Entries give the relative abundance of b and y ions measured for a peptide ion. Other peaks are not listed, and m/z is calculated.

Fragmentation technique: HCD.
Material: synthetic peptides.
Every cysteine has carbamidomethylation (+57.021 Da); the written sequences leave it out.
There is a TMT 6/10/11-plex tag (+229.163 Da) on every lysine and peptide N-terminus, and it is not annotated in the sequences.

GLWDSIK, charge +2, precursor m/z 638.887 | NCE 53
mass=287.192, height=10000 (b1+)
mass=376.276, height=2200 (y1+)
mass=400.276, height=2400 (b2+)
mass=489.360, height=300 (y2+)
mass=576.392, height=500 (y3+)
mass=586.355, height=300 (b3+)
mass=691.419, height=100 (y4+)
mass=701.382, height=1200 (b4+)
mass=788.414, height=100 (b5+)

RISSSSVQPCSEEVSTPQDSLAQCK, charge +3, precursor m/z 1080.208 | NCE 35
mass=376.276, height=3000 (y1+)
mass=386.271, height=700 (b1+)
mass=424.245, height=600 (b6++)
mass=473.780, height=800 (b7++)
mass=536.306, height=4700 (y2+)
mass=537.809, height=3401 (b8++)
mass=638.332, height=1100 (y9++)
mass=664.365, height=3899 (y3+)
mass=666.351, height=900 (b10++)
mass=709.867, height=600 (b11++)
mass=735.402, height=4900 (y4+)
mass=774.388, height=2900 (b12++)
mass=838.909, height=6001 (b13++)
mass=847.484, height=1300 (b6+)
mass=848.486, height=1600 (y5+)
mass=888.443, height=1700 (b14++)
mass=931.959, height=800 (b15++)
mass=935.518, height=5000 (y6+)
mass=946.552, height=2000 (b7+)
mass=1050.545, height=2700 (y7+)
mass=1074.610, height=10000 (b8+)
mass=1178.604, height=700 (y8+)
mass=1275.656, height=9302 (y9+)
mass=1376.704, height=1300 (y10+)
mass=1463.736, height=1801 (y11+)
mass=1547.769, height=600 (b12+)
mass=1676.811, height=1000 (b13+)

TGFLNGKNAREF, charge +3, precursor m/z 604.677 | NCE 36
mass=166.086, height=3401 (y1+)
mass=226.119, height=400 (y3++)
mass=295.129, height=500 (y2+)
mass=331.218, height=3101 (b1+)
mass=388.239, height=2100 (b2+)
mass=451.230, height=1000 (y3+)
mass=522.267, height=1300 (y4+)
mass=525.798, height=1899 (y7++)
mass=535.308, height=10000 (b3+)
mass=582.820, height=2100 (y8++)
mass=588.861, height=6099 (b7++)
mass=636.310, height=900 (y5+)
mass=639.362, height=1801 (y9++)
mass=645.882, height=4700 (b8++)
mass=648.392, height=4500 (b4+)
mass=681.401, height=3999 (b9++)
mass=712.896, height=1400 (y10++)
mass=741.407, height=5898 (y11++)
mass=762.435, height=1500 (b5+)
mass=819.456, height=6099 (b6+)
mass=1164.632, height=500 (y8+)

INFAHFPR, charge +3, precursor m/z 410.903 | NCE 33
mass=175.119, height=3201 (y1+)
mass=272.172, height=5200 (y2+)
mass=278.653, height=6201 (y4++)
mass=314.172, height=600 (y5++)
mass=343.254, height=2200 (b1+)
mass=387.706, height=200 (y6++)
mass=406.734, height=1100 (b5++)
mass=419.240, height=7202 (y3+)
mass=444.727, height=200 (y7++)
mass=457.297, height=10000 (b2+)
mass=556.299, height=6401 (y4+)
mass=604.366, height=5200 (b3+)
mass=627.336, height=1000 (y5+)
mass=675.403, height=3301 (b4+)
mass=774.405, height=100 (y6+)
mass=812.462, height=100 (b5+)
mass=888.448, height=200 (y7+)

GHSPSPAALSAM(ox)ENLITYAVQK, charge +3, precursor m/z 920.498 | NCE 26
mass=252.671, height=250 (y2++)
mass=376.276, height=2500 (y1+)
mass=424.251, height=250 (b2+)
mass=467.751, height=1500 (b8++)
mass=504.334, height=3999 (y2+)
mass=511.283, height=500 (b3+)
mass=524.293, height=1000 (b9++)
mass=567.809, height=1000 (b10++)
mass=603.403, height=3000 (y3+)
mass=674.440, height=3750 (y4+)
mass=676.845, height=1250 (b12++)
mass=695.367, height=500 (b5+)
mass=741.366, height=2000 (b13++)
mass=798.388, height=3750 (b14++)
mass=837.503, height=3000 (y5+)
mass=854.930, height=10000 (b15++)
mass=911.472, height=5752 (b16++)
mass=934.494, height=500 (b8+)
mass=938.551, height=6748 (y6+)
mass=961.996, height=1250 (b17++)
mass=1043.527, height=500 (b18++)
mass=1047.578, height=750 (b9+)
mass=1051.635, height=3000 (y7+)
mass=1079.046, height=1000 (b19++)
mass=1128.580, height=1000 (b20++)
mass=1134.610, height=500 (b10+)
mass=1278.762, height=500 (y9+)

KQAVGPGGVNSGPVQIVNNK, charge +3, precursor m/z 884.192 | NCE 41
mass=294.218, height=700 (b1++)
mass=358.247, height=2400 (b2++)
mass=376.276, height=4800 (y1+)
mass=393.766, height=5200 (b3++)
mass=443.300, height=3601 (b4++)
mass=471.810, height=5200 (b5++)
mass=490.319, height=4800 (y2+)
mass=520.337, height=700 (b6++)
mass=548.848, height=5000 (b7++)
mass=577.358, height=10000 (b8++)
mass=587.428, height=3999 (b1+)
mass=604.362, height=8501 (y3+)
mass=626.893, height=3201 (b9++)
mass=683.914, height=4600 (b10++)
mass=703.430, height=8198 (y4+)
mass=715.487, height=4700 (b2+)
mass=727.430, height=2000 (b11++)
mass=755.941, height=3101 (b12++)
mass=786.524, height=6499 (b3+)
mass=804.467, height=300 (b13++)
mass=816.514, height=3601 (y5+)
mass=854.001, height=700 (b14++)
mass=883.492, height=300 (y16++)
mass=885.592, height=4900 (b4+)
mass=918.031, height=300 (b15++)
mass=942.614, height=3301 (b5+)
mass=944.573, height=1899 (y6+)
mass=1039.666, height=100 (b6+)
mass=1043.641, height=400 (y7+)
mass=1096.688, height=800 (b7+)
mass=1140.694, height=500 (y8+)
mass=1153.709, height=1600 (b8+)
mass=1197.715, height=400 (y9+)
mass=1252.778, height=700 (b9+)
mass=1284.747, height=200 (y10+)
mass=1366.821, height=700 (b10+)
mass=1398.790, height=100 (y11+)
mass=1453.853, height=200 (b11+)
mass=1510.874, height=400 (b12+)

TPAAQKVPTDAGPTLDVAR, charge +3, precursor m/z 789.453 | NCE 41
mass=175.119, height=5298 (y1+)
mass=246.156, height=1100 (y2+)
mass=331.218, height=8701 (b1+)
mass=345.224, height=10000 (y3+)
mass=460.251, height=900 (y4+)
mass=499.308, height=1500 (b3+)
mass=528.334, height=7402 (b6++)
mass=570.345, height=1700 (b4+)
mass=573.336, height=400 (y5+)
mass=577.869, height=4099 (b7++)
mass=698.403, height=1300 (b5+)
mass=734.432, height=2500 (b10++)
mass=769.951, height=600 (b11++)
mass=771.436, height=800 (y7+)
mass=798.461, height=1200 (b12++)
mass=828.457, height=1400 (y8+)
mass=834.978, height=300 (y14++)
mass=899.495, height=9199 (y9+)
mass=934.526, height=200 (y16++)
mass=1011.567, height=300 (b16++)
mass=1014.521, height=900 (y10+)
mass=1018.570, height=1200 (y18++)
mass=1055.661, height=300 (b6+)
mass=1115.569, height=600 (y11+)
mass=1154.730, height=200 (b7+)
mass=1212.622, height=5400 (y12+)
mass=1311.690, height=900 (y13+)

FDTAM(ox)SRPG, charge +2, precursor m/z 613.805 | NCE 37
mass=173.092, height=8022 (y2+)
mass=329.193, height=2908 (y3+)
mass=377.239, height=2094 (b1+)
mass=416.225, height=2209 (y4+)
mass=492.266, height=10000 (b2+)
mass=527.763, height=2441 (b7++)
mass=563.261, height=233 (y5+)
mass=576.289, height=233 (b8++)
mass=593.313, height=3140 (b3+)
mass=634.298, height=233 (y6+)
mass=664.350, height=7676 (b4+)
mass=735.345, height=2094 (y7+)
mass=811.386, height=1511 (b5+)
mass=850.372, height=698 (y8+)
mass=898.418, height=581 (b6+)